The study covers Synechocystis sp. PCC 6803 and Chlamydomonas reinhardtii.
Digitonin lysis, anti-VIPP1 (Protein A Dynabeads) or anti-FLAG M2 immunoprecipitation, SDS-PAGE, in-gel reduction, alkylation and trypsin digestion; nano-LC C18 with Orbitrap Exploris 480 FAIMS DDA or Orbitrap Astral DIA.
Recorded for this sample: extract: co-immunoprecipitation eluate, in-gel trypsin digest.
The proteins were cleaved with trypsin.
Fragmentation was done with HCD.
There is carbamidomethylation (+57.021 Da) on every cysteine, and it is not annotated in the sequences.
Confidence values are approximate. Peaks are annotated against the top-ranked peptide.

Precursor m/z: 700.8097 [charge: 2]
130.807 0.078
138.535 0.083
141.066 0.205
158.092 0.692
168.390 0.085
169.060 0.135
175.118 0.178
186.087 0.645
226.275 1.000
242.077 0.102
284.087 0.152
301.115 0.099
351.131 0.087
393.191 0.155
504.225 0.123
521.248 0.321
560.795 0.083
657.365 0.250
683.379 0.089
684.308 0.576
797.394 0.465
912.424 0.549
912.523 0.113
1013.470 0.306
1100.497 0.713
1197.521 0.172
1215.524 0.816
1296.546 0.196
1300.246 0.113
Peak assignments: y1 at 175.118 | y3 at 393.191 | y4 at 521.248 | y5 at 684.308 | y6 at 797.394 | y7 at 912.424 | y8 at 1013.470 | y9 at 1100.497 | y10 at 1215.524 | b2 at 186.087 | b3 at 301.115 | y4-NH3 at 504.225 | y10-H2O at 1197.521 | b2-NH3 at 169.060 | b3-NH3 at 284.087 | a2 at 158.092
What it could be:
* NADSTDLYQMSR, probability 99%
Modifications: none
Mass error: +0.8 ppm
Share of listed intensity explained: 71%
Cleavages seen: 9 of 11
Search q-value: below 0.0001
Organism: Chlamydomonas reinhardtii
Order not shown by the fragments: N1-A2, M10-S11